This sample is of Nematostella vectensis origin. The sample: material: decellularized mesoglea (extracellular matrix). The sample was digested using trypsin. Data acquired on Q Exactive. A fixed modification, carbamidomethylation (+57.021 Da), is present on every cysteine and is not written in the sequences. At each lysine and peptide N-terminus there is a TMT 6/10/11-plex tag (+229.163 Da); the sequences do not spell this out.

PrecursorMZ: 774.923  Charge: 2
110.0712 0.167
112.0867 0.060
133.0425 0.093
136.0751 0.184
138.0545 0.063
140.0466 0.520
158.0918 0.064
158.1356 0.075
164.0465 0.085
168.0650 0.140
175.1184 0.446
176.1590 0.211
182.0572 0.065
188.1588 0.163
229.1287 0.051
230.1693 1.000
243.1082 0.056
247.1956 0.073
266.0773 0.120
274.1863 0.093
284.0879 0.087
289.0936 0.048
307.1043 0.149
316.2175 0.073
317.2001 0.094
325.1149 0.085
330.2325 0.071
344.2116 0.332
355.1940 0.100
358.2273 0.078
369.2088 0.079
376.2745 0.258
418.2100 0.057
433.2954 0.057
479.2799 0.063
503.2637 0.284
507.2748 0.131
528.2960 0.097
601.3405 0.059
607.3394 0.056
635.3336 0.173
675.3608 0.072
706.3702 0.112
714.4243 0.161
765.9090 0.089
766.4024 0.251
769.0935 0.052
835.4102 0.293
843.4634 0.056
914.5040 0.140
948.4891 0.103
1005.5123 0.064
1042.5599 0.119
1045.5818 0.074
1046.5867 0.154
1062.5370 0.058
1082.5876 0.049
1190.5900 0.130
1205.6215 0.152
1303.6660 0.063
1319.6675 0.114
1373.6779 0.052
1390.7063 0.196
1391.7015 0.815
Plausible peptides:
1. NYQAELGGQLAR, almost certain
PTMs: only the fixed ones
Monoisotopic mass: 1547.8259 Da
Share of listed intensity explained: 48%
From protein: protein-ribulosamine 3-kinase (NEMVEDRAFT_v1g166358, A7S4K9)
Residues: 108-119
Organism: Nematostella vectensis
Fragment annotation: 175.1184 is y1, 601.3405 is y6, 714.4243 is y7, 843.4634 is y8, 914.5040 is y9, 1042.5599 is y10, 1205.6215 is y11, 344.2116 is b1, 507.2748 is b2, 635.3336 is b3, 706.3702 is b4, 835.4102 is b5, 948.4891 is b6, 1005.5123 is b7, 1062.5370 is b8, 1190.5900 is b9, 1303.6660 is b10, 158.0918 is y1-NH3, 229.1287 is y2-NH3, 316.2175 is a1, 479.2799 is a2, 607.3394 is a3, 765.9090 is prec-H2O 2+, 766.4024 is prec-NH3 2+, 243.1082 is int GGQ, 112.0867 is Imm-R-NH3, 136.0751 is Imm-Y, 230.1693 is tag ion